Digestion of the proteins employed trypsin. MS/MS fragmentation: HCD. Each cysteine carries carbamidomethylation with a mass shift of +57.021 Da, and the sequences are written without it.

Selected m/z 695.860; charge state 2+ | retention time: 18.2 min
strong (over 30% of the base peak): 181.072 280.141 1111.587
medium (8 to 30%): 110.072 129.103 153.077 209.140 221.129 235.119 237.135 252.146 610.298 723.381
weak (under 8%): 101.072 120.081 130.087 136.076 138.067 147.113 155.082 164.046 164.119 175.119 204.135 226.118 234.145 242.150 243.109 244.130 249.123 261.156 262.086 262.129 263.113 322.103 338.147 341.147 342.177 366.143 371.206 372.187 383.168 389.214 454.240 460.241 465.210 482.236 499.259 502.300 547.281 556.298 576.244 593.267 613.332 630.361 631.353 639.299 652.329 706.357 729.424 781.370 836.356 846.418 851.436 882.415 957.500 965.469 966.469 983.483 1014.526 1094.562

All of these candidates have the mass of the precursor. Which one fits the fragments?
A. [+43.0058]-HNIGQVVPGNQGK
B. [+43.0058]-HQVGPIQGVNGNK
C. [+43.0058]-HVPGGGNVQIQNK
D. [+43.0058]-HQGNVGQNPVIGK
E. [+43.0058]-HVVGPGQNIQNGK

Choose C, [+43.0058]-HVPGGGNVQIQNK. Matched fragment ions of the b and y series: 4 for A, 3 for B, 11 for C, 3 for D and 6 for E.

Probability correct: 99%
Ions assigned:
- imm(Q), 101.072
- imm(H), 110.072
- y1-18, 129.103
- y1-17, 130.087
- y1, 147.113
- a1, 153.077
- PG internal, 155.082
- b1, 181.072
- QI internal, 242.150
- QN internal, 243.109
- y2-17, 244.130
- a2, 252.146
- y2, 261.156
- b2-18, 262.129
- b2, 280.141
- NVQ internal, 342.177
- y3-18, 371.206
- y3-17, 372.187
- PGGGN internal, 383.168
- y3, 389.214
- PGGGNV internal, 482.236
- y10-17^2, 499.259
- y4, 502.300
- y11^2, 556.298
- y5-17, 613.332
- y5, 630.361
- y6, 729.424
- y10, 1014.526
- y11-17, 1094.562
- y11, 1111.587